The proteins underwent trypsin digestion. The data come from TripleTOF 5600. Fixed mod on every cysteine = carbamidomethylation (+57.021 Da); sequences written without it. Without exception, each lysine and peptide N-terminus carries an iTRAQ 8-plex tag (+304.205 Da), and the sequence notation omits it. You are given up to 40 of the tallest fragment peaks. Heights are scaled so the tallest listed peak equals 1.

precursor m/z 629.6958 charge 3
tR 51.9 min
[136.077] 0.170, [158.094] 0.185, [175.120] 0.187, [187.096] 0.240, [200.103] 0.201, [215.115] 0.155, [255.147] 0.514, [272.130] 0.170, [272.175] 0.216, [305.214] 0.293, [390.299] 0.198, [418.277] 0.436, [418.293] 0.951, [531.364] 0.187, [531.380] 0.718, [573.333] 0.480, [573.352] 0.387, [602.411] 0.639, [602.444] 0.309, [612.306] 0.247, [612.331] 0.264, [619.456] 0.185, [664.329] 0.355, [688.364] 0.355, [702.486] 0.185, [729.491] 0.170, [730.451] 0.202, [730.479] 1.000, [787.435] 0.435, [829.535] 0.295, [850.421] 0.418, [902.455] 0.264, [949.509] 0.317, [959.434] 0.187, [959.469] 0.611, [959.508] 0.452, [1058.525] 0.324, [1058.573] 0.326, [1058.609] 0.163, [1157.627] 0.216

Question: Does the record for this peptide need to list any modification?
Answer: No.

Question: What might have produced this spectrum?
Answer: ILAQVVGDVDTSLPR (99%)

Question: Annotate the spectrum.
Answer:
ion	m/z
y1	175.120
y2	272.175
y5	573.333
y6	688.364
y7	787.435
y8	902.455
y9	959.469
y11	1157.627
b1	418.293
b2	531.380
b3	602.411
b4	730.479
b5	829.535
y1-NH3	158.094
y2-NH3	255.147
a1	390.299
a4	702.486
internal-AQ	200.103
intact tag	305.214

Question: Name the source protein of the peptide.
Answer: 116 kDa U5 small nuclear ribonucleoprotein component (EFTUD2, A0ABI7WSW4), residues 389 to 403.

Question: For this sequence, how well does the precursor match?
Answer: A theoretical m/z of 629.6999 puts the error at -6.6 ppm.

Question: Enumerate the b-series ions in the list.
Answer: b1, b2, b3, b4 and b5.

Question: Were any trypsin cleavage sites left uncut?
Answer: Missed sites: 0.